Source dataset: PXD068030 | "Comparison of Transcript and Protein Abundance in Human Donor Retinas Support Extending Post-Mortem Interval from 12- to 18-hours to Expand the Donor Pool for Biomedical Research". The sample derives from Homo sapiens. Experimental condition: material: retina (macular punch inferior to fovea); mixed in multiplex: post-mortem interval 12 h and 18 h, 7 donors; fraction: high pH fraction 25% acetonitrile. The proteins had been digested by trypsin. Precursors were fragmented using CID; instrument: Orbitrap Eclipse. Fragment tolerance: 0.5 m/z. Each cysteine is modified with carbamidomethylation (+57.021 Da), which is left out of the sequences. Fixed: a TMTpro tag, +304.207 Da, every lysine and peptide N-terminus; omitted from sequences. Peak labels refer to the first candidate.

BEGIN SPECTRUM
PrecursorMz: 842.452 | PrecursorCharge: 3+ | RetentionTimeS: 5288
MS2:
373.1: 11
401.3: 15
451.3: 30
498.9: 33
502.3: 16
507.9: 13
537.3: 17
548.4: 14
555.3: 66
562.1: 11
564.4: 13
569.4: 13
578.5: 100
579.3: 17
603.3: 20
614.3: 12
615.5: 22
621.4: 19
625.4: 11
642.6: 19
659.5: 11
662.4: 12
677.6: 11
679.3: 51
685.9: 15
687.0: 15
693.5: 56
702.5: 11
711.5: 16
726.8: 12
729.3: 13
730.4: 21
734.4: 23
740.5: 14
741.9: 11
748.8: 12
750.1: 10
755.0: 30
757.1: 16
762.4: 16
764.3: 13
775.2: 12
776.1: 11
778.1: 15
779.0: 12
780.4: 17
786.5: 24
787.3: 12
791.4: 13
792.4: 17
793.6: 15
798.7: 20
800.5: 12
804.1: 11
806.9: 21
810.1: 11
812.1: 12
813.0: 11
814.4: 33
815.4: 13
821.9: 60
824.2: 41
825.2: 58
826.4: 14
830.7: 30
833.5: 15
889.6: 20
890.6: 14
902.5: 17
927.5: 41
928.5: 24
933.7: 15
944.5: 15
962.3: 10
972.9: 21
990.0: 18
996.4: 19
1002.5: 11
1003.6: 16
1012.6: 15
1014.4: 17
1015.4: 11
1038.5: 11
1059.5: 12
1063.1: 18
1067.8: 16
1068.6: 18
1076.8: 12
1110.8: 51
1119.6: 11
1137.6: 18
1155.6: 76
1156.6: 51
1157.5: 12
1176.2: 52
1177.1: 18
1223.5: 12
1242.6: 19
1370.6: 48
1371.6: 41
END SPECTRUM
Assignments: y11^2 = 578.5; y11 = 1155.6; b20^2 = 1176.2; b4 = 679.3; y11 isotope = 1156.6; b19-H2O^2 = 1110.8; b10 = 1370.6; b6 = 927.5; b10 isotope = 1371.6; b6 isotope = 928.5; b11^2 = 734.4; y5 = 615.5; y6 = 730.4; b9 = 1242.6; y12^2 = 642.6; b18^2 = 1063.1; b5 = 780.4; b7 = 1014.4; y4 = 502.3; y3 = 401.3; b10^2 = 685.9; b17^2 = 1012.6; y8 = 944.5; b19^2 = 1119.6; b7 isotope = 1015.4
Ranking:
1. ATDSTFSLDQPGGTLDLTLIR: 0.99
Chemical formula: C104[13C]7H182N26[15N]2O38; Calculated monoisotopic mass: 2524.3345 Da; Intensity explained: 37%; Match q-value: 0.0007; Protein: Transcription intermediary factor 1-beta (TRIM28, Q13263); Protein positions: 724-744; Organism: Homo sapiens; Neutral mass: 2524.334 Da